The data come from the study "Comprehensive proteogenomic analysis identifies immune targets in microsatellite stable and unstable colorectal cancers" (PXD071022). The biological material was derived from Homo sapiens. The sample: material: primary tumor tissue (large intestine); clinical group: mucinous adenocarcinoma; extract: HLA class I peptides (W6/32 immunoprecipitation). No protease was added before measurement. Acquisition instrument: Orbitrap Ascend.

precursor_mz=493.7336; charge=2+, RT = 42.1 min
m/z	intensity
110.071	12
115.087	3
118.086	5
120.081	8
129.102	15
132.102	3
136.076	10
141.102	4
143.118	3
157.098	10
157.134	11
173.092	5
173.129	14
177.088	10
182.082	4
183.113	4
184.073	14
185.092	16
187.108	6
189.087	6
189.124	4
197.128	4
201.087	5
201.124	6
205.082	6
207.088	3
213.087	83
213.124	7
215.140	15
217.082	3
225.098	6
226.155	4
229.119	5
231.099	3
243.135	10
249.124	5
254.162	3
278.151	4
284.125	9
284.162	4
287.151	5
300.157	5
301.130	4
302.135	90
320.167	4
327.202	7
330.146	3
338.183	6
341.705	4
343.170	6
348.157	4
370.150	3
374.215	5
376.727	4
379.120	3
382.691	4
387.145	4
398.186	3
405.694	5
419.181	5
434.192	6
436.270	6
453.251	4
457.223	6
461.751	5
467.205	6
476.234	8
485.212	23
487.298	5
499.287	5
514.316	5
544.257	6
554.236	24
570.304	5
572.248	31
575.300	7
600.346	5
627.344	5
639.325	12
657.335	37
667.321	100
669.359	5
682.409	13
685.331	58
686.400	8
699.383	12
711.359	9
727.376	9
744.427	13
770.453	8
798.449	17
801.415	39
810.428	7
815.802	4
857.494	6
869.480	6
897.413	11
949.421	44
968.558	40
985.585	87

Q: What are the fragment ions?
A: y2 +DA (205.082), y3 +P (302.135), b2 +SP (185.092), b3 +Y (348.157), b4 +H (485.212), b5 +S (572.248), b6 +I (685.331), b6++ (343.170), b8 +PD (897.413), y3-H2O (284.125), b3-H2O (330.146), b4-H2O (467.205), b5-H2O (554.236), b6-H2O (667.321), b7-H2O++ (382.691), a2 (157.098), a4 (457.223), a5 (544.257), a6 (657.335), HSI internal (338.183), PYH internal (398.186), immonium H (110.071), immonium Y (136.076)

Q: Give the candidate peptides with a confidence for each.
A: SPYHSIPDA
Match confidence: 99%

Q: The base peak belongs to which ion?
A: mz=667.321; ion=b6-H2O; description=the first 6 residues (SPYHSI), charge 1+ after loss of water

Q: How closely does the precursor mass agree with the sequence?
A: The calculated value is m/z 493.7325, and the resulting error is +2.2 ppm.